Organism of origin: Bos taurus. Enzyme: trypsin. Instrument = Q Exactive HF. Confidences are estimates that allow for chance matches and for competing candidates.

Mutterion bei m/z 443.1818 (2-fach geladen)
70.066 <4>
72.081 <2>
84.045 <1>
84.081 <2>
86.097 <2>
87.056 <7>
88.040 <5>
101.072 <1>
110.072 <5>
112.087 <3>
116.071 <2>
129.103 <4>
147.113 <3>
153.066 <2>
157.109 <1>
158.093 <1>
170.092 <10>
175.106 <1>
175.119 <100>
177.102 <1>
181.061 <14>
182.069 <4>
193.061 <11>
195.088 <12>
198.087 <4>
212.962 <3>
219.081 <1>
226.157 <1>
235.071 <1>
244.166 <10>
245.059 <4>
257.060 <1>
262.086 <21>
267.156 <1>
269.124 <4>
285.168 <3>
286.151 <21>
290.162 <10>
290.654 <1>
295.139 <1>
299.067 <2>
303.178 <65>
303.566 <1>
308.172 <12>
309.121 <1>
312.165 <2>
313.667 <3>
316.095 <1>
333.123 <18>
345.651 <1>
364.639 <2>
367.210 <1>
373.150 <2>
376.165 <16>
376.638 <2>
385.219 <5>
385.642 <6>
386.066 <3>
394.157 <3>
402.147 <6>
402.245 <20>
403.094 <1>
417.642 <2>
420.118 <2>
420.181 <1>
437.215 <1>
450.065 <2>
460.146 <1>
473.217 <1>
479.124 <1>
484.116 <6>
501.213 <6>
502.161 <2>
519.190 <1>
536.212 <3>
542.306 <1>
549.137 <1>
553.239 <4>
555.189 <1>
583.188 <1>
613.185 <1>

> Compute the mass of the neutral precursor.
The calculation (m/z − 1.00728) × 2 returns 884.349 Da.

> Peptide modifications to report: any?
Yes. Modification entry: oxidation on M2 and trioxidation on C4.

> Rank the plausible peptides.
NM(ox)AC(triox)VQR
Est. probability: 90%
Other possibilities: none found

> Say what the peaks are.
imm(V) at 72.081, imm(Q-NH3) at 84.045, a1 at 87.056, imm(Q) at 101.072, imm(R-NH3) at 112.087, y1-H2O at 157.109, y1-NH3 at 158.093, y1 at 175.119, b2-CH4SO at 198.087, internal M(ox)A at 219.081, b2-NH3 at 245.059, b2 at 262.086, b3-CH4SO at 269.124, y2-H2O at 285.168, y2-NH3 at 286.151, y2 at 303.178, b3-NH3 at 316.095, b3 at 333.123, y3-NH3 at 385.219, y3 at 402.245, b4-CH4SO at 420.118, b4 at 484.116, b5-CH4SO at 519.190, y4-NH3 at 536.212, y4 at 553.239, a5 at 555.189, b5 at 583.188

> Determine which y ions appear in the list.
y1, y2, y3 and y4.

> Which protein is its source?
Transgelin-2 (TAGLN2, Q5E9F5), residues 121 to 127 (shared; other genes: 1).